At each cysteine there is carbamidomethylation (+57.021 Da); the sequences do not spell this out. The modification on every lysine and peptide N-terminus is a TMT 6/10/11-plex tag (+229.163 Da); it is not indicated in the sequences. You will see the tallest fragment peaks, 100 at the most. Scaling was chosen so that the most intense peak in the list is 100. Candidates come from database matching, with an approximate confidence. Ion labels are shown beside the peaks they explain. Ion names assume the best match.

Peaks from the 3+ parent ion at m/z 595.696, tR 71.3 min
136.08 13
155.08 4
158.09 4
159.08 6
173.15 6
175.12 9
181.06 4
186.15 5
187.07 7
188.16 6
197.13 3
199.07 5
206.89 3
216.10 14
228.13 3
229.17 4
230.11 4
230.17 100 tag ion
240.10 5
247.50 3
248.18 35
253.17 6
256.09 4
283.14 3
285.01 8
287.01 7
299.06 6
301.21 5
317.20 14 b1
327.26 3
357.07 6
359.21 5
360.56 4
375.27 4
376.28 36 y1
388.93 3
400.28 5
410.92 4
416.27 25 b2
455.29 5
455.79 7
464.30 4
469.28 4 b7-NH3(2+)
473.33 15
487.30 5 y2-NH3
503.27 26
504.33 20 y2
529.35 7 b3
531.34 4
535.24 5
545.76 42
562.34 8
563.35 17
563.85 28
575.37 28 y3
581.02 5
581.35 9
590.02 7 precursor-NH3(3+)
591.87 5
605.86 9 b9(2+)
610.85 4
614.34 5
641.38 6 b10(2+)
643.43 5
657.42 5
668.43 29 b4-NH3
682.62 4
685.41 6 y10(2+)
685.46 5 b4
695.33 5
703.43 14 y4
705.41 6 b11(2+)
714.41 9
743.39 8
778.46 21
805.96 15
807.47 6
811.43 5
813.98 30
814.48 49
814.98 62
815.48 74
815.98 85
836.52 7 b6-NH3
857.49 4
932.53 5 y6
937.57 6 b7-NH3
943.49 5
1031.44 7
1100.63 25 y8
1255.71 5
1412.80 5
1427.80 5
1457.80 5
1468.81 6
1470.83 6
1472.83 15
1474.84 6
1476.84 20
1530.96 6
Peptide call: SVIRPATQQAQK (prob. 0.99)
Share of listed intensity explained: 29%
Bond coverage: 9 of 11
Protein: Isoform Beta of cGMP-dependent protein kinase 1 (PRKG1, Q13976-2)
Position in protein: 51-62

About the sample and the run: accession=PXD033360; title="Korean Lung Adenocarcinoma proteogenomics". Source organism: Homo sapiens. Peptides were generated by digestion with trypsin. Measured on Q Exactive (HCD).